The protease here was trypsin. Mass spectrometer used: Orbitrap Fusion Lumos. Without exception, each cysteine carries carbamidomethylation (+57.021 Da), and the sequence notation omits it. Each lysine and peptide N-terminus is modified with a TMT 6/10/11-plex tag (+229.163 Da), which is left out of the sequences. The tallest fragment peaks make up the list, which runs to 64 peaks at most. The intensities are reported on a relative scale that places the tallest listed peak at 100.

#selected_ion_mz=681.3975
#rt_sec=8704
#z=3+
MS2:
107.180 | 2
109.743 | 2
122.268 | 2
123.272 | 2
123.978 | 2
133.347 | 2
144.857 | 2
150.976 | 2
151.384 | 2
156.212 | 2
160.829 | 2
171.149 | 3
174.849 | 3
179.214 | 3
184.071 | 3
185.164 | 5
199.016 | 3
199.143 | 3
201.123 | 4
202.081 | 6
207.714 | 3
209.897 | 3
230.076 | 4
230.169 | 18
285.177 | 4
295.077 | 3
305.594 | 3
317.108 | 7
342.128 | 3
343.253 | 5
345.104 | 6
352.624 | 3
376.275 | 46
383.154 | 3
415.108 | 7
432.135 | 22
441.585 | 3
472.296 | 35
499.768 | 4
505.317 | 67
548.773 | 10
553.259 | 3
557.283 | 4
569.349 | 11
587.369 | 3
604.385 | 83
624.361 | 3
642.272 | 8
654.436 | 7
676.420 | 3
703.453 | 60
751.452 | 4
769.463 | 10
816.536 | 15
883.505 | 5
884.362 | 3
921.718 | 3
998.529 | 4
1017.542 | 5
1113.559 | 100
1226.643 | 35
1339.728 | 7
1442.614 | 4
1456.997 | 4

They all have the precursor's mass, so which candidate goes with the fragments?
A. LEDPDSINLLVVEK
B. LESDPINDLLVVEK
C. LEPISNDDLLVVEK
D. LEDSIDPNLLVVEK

Result: C, LEPISNDDLLVVEK. Counting the matched b and y ions gives 10 for A, 11 for B, 14 for C and 10 for D.

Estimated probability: 99%
Peak annotations: 376.275 = y1, 505.317 = y2, 604.385 = y3, 703.453 = y4, 816.536 = y5, 343.253 = b1, 472.296 = b2, 569.349 = b3, 769.463 = b5, 883.505 = b6, 998.529 = b7, 1113.559 = b8, 1226.643 = b9, 1339.728 = b10, 751.452 = b5-18, 171.149 = internal VV-28, 184.071 = internal SN-18, 199.143 = internal VV, 201.123 = internal IS, 202.081 = internal SN, 230.076 = internal ND, 317.108 = internal SND, 345.104 = internal NDD, 432.135 = internal SNDD, 642.272 = internal PISNDD, 230.169 = cleaved tag